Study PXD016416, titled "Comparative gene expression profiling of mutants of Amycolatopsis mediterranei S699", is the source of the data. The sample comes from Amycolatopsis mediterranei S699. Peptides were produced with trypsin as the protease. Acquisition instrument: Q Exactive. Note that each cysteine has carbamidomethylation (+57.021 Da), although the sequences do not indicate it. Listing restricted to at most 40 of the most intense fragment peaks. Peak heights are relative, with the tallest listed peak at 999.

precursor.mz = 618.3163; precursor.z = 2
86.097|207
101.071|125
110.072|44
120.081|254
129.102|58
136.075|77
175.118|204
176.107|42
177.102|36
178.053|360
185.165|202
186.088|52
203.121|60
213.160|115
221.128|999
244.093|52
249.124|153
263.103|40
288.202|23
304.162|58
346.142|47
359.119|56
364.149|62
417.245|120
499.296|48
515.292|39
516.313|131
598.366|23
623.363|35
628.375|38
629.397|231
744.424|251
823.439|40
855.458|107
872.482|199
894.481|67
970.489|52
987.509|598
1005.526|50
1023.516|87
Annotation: Imm-L/I at 86.097; Imm-Q at 101.071; Imm-F at 120.081; y1 at 175.118; int. LV-CO at 185.165; int. LV at 213.160; a2 at 221.128; int. DQ at 244.093; b2 at 249.124; int. FD at 263.103; y2 at 304.162; b3-H2O at 346.142; int. DQD at 359.119; b3 at 364.149; y3 at 417.245; y4 at 516.313; y5 at 629.397; y6 at 744.424; y7-NH3 at 855.458; y7 at 872.482; y8-NH3 at 970.489; y8 at 987.509
Interpretation: TFDQDLVLER
ID confidence: near certain, 99%
Modifications: none | Calculated monoisotopic mass: 1234.6194 Da | Intensity explained: 78% | Bond coverage: 8 of 9 | Measured neutral mass: 1234.618 Da | Residues whose order the peaks leave open: T1-F2